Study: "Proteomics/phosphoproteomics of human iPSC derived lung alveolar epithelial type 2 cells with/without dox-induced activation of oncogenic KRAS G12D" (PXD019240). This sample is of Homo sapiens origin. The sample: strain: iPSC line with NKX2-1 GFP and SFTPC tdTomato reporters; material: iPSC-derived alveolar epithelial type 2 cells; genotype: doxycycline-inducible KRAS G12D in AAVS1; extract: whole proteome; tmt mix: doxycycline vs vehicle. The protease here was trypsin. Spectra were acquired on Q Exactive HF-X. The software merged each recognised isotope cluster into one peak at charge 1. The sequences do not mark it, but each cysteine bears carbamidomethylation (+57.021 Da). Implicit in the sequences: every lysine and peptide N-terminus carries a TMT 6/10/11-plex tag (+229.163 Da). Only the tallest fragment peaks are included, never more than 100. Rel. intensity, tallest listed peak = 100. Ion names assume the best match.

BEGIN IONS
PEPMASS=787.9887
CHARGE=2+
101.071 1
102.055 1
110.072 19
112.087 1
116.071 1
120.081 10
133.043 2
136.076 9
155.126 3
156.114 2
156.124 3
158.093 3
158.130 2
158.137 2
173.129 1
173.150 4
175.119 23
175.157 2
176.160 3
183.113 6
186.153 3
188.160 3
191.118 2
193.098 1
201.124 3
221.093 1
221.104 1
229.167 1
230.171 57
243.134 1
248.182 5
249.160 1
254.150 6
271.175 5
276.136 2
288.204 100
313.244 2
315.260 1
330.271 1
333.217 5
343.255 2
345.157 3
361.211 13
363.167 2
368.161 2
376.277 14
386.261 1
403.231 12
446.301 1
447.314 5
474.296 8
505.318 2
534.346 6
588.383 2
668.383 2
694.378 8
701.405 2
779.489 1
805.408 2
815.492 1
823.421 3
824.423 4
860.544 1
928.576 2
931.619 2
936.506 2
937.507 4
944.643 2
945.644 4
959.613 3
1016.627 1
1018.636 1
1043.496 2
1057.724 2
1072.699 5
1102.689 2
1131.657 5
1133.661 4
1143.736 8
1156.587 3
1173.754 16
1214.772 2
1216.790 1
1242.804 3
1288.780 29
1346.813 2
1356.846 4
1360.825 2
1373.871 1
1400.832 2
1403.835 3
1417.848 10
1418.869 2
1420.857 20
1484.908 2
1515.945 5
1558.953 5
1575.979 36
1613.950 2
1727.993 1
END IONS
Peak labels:
- 175.119: y(1) +R
- 288.204: y(2) +I
- 403.231: y(3) +D
- 1214.772: y(8)
- 361.211: b(1) +M
- 474.296: b(2) +I
- 944.643: b(4) +LK
- 1057.724: b(5) +I
- 158.093: y(1)-NH3
- 271.175: y(2)-NH3
- 333.217: a(1)
- 446.301: a(2)
- 701.405: internal-KIDD
- 112.087: Imm-R-NH3
- 230.171: whole tag
Plausible peptides: {"MILKIDDIR": 0.99}
Elemental formula: C65[13C]8H129N15[15N]2O18S
Error: -0.2 ppm
Source protein: T-complex protein 1 subunit epsilon (CCT5, P48643)
Species: Homo sapiens
Measured neutral mass: 1573.963 Da
Order not shown by the fragments: L3-K4